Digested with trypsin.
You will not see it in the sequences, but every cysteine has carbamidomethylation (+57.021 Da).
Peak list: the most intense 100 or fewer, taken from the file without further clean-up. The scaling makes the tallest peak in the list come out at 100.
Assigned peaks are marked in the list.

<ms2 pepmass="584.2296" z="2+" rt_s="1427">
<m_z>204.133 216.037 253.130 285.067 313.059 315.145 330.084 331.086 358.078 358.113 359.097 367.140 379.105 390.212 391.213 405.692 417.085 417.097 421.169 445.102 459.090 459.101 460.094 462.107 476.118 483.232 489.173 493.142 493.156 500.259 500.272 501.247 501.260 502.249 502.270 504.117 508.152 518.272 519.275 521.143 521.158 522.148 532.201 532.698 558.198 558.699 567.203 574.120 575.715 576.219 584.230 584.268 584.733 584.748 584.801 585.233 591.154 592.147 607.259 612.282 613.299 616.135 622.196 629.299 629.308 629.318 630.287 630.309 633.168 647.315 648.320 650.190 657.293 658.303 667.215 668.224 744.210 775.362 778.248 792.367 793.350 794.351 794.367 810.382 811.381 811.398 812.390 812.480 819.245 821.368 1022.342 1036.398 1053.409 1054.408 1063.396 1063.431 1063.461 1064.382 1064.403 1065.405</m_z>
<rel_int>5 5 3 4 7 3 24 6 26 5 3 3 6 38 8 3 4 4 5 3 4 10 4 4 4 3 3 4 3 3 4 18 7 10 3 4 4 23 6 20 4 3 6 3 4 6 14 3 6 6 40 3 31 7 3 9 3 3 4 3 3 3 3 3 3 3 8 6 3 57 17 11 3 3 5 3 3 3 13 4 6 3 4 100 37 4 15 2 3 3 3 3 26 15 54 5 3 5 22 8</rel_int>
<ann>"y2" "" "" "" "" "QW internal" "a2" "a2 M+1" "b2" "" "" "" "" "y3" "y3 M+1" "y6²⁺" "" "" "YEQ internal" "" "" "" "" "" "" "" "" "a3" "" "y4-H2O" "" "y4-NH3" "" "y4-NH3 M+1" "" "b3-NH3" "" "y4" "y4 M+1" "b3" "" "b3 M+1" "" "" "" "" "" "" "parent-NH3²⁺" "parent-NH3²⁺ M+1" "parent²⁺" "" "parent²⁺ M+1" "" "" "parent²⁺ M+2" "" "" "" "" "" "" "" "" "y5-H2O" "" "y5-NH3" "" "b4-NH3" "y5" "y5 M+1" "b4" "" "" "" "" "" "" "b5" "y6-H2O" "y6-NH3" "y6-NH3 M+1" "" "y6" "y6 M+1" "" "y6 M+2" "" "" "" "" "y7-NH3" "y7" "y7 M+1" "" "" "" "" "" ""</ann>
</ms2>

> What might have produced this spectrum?
NY[Phospho]YEQWGK 99%

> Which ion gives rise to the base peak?
What appears at m/z 810.382 is y6, namely the last 6 residues (YEQWGK), charge 1+.